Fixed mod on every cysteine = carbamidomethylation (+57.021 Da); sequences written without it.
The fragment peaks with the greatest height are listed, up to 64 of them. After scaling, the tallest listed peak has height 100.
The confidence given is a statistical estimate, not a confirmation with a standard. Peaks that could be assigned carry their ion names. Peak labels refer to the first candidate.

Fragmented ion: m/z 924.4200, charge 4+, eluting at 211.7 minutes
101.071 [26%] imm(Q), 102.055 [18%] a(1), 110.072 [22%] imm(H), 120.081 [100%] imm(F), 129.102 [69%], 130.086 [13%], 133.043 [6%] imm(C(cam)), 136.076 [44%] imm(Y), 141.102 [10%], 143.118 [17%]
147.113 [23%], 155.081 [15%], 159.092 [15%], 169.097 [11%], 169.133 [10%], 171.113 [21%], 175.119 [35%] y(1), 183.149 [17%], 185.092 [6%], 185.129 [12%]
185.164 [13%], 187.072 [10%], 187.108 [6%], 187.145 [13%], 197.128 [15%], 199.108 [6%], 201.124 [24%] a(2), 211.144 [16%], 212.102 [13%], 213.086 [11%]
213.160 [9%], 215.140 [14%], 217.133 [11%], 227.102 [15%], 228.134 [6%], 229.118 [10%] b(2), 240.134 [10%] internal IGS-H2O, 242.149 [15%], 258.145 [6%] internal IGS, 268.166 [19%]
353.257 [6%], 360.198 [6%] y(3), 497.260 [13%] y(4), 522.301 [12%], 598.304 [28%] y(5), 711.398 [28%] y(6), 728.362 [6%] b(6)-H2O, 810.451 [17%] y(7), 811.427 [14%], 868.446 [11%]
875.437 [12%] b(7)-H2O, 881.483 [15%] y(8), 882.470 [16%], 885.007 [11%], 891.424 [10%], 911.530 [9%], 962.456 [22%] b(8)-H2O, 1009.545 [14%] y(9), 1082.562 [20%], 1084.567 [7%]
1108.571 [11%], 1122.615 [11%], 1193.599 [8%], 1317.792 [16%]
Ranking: {"EVKYEPFSFADDIGSNN[Deamidated]CGYYDLQAVLTHQGR": "35%", "EVKYEPFSFADDIGSN[Deamidated]NCGYYDLQAVLTHQGR": "35%", "EVKYEPFSFADDIGSNNCGYYDLQAVLTHQGR picked at isotope +1": "10%", "EVKYEPFSFADDIGSNNCGYYDLQ[Deamidated]AVLTHQGR": "5%"}
Protein match: Ubiquitin carboxyl-terminal hydrolase 14 (USP14, P54578); Location: 398-429; Organism: Homo sapiens; Observed mass: 3693.651 Da

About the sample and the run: Sample: Homo sapiens. Recorded for this sample: material: peripheral blood mononuclear cells; treatment: inflammatory stimulation; extract: cytoplasmic protein fraction; method: Q Exactive, shotgun LC-MS/MS. The digestion used trypsin. Frag. method: HCD.